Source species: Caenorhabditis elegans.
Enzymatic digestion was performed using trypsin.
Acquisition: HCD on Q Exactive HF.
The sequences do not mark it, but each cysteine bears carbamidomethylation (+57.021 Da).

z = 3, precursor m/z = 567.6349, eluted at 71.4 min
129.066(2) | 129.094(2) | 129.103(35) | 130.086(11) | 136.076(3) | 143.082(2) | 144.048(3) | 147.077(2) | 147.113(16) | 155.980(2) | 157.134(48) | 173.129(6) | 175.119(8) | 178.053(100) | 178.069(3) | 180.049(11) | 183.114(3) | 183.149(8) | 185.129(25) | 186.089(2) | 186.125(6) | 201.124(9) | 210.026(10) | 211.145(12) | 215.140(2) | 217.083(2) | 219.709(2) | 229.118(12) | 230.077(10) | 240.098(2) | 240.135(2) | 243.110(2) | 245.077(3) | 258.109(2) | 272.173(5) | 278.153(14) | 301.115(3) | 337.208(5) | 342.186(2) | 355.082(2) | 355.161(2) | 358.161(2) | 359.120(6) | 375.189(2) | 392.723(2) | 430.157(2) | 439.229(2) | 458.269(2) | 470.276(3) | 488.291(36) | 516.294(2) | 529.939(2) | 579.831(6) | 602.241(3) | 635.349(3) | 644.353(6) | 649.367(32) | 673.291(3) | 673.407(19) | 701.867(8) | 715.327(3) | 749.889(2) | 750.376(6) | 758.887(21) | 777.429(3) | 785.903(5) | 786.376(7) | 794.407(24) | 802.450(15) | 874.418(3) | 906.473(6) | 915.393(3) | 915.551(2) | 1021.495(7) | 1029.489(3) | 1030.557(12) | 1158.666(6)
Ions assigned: y1 +K 147.113, y2 +M 278.153, y4 +PL 488.291, y6 +GK 673.407, y6^2 337.208, y7 +E 802.450, y8^2 +L 458.269, y9 +D 1030.557, y10 +K 1158.666, y10^2 579.831, y11^2 +E 644.353, y12^2 +D 701.867, y13^2 +N 758.887, y14^2 +A 794.407, y14^3 529.939, b2 +LA 185.129, y1-18 129.103, y1-17 130.086, y4-18 470.276, y7-18^2 392.723, y11-18^2 635.349, y13-18^2 749.889, y13-17^2 750.376, a2 157.134, internal-PL-28 183.149, internal-AN 186.089, internal-GK 186.125, internal-DL-28 201.124, internal-PL 211.145, internal-DE-28 217.083, internal-DL 229.118, internal-ND 230.077, internal-DE 245.077, internal-AND 301.115, internal-PLM 342.186, internal-DLE 358.161, internal-NDE 359.120, internal-ANDE 430.157
Call: LANDEKDLEGKPLMK
Chance of being right: 0.99
Modifications: none
Calculated monoisotopic mass: 1699.8815 Da
Bonds covered: 12 of 14
Protein: Elongation factor 2 (eef-2, P29691)
Taxon: Caenorhabditis elegans
Precursor neutral mass: 1699.883 Da